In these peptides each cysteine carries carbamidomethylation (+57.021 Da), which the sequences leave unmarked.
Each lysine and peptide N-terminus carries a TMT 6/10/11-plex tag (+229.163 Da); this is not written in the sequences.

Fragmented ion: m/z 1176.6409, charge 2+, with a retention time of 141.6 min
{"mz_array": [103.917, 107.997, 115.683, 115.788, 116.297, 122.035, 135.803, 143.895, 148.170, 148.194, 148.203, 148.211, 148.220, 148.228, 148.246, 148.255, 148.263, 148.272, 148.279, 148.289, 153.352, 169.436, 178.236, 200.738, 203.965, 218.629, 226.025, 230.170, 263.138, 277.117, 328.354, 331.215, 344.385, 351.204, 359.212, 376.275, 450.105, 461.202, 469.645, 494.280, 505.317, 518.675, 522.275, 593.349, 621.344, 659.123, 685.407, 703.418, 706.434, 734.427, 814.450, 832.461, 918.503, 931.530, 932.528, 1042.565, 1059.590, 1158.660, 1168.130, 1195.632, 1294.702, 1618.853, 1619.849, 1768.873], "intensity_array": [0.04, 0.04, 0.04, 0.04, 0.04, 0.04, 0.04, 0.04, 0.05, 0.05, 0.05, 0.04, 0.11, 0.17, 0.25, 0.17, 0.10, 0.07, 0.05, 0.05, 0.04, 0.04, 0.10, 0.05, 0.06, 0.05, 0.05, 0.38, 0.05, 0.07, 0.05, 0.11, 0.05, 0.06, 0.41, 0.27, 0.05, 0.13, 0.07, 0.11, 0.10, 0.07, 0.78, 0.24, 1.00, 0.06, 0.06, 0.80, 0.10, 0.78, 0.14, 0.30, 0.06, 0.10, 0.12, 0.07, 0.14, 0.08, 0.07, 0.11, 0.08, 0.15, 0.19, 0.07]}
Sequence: EYVLPSFEVQVEPTEK
Probability: 99%
PTMs: only the fixed ones
Formula: C103[13C]8H172N20[15N]2O33
Share of listed intensity explained: 72%
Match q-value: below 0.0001
Taxon: Felis catus
Measured neutral mass: 2351.267 Da
Labelled peaks:
mz,ion
230.170,cleaved tag
263.138,YV internal
277.117,FE internal
331.215,a_1
359.212,b_1
376.275,y_1
461.202,PSFE internal
494.280,a_2
505.317,y_2
522.275,b_2
593.349,a_3
621.344,b_3
685.407,y_4-H2O
703.418,y_4
706.434,a_4
734.427,b_4
814.450,y_5-H2O
832.461,y_5
931.530,y_6
932.528,y_6 M+1
1042.565,y_7-NH3
1059.590,y_7
1158.660,y_8
1168.130,prec-NH3++
1618.853,y_12
1619.849,y_12 M+1

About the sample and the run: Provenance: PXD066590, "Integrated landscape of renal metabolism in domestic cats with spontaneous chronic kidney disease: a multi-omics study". Sampled organism(s): Felis catus. Conditions of this sample: material: kidney cortex. Proteolysis was carried out with trypsin. The experiment used Orbitrap Fusion Lumos as its mass spectrometer.